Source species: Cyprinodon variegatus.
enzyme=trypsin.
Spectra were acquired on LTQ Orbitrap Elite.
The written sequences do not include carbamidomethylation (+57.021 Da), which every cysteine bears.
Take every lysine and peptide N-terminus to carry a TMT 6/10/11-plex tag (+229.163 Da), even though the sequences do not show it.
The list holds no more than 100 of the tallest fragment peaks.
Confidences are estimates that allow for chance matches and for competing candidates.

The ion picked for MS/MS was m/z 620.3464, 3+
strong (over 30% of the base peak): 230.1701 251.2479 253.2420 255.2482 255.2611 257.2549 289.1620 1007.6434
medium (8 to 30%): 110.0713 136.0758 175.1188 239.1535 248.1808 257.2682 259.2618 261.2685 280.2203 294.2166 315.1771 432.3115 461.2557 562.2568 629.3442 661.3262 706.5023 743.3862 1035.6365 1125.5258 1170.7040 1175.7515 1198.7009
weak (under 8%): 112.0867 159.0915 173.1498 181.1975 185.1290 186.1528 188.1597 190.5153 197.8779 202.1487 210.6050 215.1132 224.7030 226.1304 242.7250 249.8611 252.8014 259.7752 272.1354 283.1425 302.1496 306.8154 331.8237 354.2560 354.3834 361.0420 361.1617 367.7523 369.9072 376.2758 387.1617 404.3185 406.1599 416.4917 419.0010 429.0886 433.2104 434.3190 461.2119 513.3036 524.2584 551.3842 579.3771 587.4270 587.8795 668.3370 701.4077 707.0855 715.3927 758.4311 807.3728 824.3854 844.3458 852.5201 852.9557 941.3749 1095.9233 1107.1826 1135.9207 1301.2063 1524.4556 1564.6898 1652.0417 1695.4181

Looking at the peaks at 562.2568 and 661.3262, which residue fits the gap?
Observed 99.0694, residue mass 99.0684, matched to valine (V).

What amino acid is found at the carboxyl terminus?
R, that is, arginine.

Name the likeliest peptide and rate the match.
- KFPGFYVTGDGGR (0.99)

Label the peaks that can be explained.
ion	m/z
Imm-R-NH3	112.0867
Imm-Y	136.0758
y1	175.1188
y2-NH3	215.1132
whole tag	230.1701
y3-NH3	272.1354
y3	289.1620
b1^2	294.2166
b2^2	367.7523
y4-NH3	387.1617
y5	461.2119
y6	562.2568
b1	587.4270
y7	661.3262
a2	706.5023
y8	824.3854
a5	1007.6434
b5	1035.6365
y11	1125.5258
a6	1170.7040
b6	1198.7009

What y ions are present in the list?
y1, y3, y5, y6, y7, y8 and y11.